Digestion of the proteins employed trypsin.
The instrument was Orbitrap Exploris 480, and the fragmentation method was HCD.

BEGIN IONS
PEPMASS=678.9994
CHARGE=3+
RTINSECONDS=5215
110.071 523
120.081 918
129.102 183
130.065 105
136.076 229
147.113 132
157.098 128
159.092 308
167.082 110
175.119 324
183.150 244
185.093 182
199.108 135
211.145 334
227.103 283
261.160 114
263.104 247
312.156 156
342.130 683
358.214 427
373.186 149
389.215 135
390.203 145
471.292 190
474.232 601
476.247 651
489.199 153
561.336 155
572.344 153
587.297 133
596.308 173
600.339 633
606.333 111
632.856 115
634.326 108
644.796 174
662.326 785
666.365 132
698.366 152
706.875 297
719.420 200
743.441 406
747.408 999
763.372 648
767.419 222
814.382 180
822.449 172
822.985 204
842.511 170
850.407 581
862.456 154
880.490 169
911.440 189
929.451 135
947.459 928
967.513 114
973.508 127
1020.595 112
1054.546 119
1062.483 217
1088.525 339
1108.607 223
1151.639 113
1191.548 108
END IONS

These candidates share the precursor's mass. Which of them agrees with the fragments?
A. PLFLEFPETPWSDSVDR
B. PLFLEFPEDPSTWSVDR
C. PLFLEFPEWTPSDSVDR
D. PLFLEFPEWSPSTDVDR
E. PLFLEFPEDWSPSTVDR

(B)

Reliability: 99%
Explained peaks:
| m/z | ion |
|---|---|
| 120.081 | imm F |
| 157.098 | int. PS-CO |
| 159.092 | imm W |
| 167.082 | int. PS-H2O |
| 175.119 | y1 |
| 183.150 | a2 |
| 185.093 | int. PS |
| 199.108 | int. PE-CO |
| 211.145 | b2 |
| 227.103 | int. PE |
| 261.160 | int. LF |
| 342.130 | int. PED |
| 358.214 | b3 |
| 373.186 | y6-H2O²⁺ |
| 389.215 | y3 |
| 390.203 | int. FLE |
| 471.292 | b4 |
| 474.232 | y8²⁺ |
| 476.247 | y4 |
| 489.199 | int. FPED |
| 572.344 | a5 |
| 600.339 | b5 |
| 644.796 | y11²⁺ |
| 662.326 | y5 |
| 747.408 | b6 |
| 763.372 | y6 |
| 850.407 | y7 |
| 929.451 | y8-H2O |
| 947.459 | y8 |
| 973.508 | b8 |
| 1062.483 | y9 |
| 1088.525 | b9 |